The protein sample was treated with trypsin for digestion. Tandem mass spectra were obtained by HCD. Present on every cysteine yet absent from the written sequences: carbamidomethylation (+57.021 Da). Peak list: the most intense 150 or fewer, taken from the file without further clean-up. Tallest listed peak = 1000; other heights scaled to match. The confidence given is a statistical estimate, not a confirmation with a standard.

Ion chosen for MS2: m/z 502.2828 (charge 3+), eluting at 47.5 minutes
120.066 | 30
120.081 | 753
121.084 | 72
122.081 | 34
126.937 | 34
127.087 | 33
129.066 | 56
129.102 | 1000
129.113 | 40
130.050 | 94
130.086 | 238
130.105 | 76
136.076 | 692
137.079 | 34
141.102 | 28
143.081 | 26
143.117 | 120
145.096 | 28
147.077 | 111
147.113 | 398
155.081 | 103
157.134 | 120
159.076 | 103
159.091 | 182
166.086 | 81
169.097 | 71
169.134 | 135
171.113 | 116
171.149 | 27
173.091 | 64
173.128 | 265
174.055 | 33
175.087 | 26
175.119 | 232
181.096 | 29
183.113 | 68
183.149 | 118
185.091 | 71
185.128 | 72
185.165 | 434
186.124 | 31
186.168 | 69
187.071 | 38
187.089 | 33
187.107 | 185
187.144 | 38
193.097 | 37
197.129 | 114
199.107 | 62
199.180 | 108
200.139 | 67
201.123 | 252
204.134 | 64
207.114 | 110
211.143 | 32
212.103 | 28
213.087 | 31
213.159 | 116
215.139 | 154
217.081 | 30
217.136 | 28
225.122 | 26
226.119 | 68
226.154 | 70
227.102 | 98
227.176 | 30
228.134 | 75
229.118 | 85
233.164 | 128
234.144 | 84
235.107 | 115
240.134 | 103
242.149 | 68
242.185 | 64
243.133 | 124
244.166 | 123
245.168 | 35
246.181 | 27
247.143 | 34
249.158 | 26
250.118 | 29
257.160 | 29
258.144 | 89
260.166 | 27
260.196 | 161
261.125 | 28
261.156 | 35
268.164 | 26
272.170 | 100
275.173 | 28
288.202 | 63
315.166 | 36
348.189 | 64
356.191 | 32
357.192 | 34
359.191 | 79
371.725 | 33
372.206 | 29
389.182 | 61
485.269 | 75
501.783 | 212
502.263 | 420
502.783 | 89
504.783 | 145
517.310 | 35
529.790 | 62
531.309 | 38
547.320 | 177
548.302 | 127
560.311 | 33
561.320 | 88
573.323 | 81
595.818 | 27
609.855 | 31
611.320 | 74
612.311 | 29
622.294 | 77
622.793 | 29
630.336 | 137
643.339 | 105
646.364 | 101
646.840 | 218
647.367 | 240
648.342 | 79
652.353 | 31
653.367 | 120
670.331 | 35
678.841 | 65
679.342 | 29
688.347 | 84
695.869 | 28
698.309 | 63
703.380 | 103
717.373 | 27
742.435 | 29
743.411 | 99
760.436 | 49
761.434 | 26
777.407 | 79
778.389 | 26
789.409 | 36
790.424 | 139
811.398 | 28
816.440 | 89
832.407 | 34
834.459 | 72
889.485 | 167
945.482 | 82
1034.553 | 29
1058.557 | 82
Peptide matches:
* VIAYLEKDSPEIK (almost certain)
Error: +5.4 ppm
Bond coverage: 10 of 12
Neutral mass: 1503.827 Da
Stretches of unproven order: S9-E11
Annotated peaks:
ion	m/z
y(1)-H2O	129.102
y(1)-NH3	130.086
imm Y	136.076
imm Y 13C	137.079
y(1)	147.113
a(2)	185.165
a(2) 13C	186.168
b(2)	213.159
y(2)-H2O	242.185
y(2)	260.196
int. IAY	348.189
y(3)-NH3	372.206
y(9)²⁺	529.790
y(5)	573.323
y(10)²⁺	611.320
y(11)²⁺	646.840
y(6)-H2O	670.331
y(6)	688.347
y(12)²⁺	703.380
y(7)	816.440
y(8)	945.482
y(9)	1058.557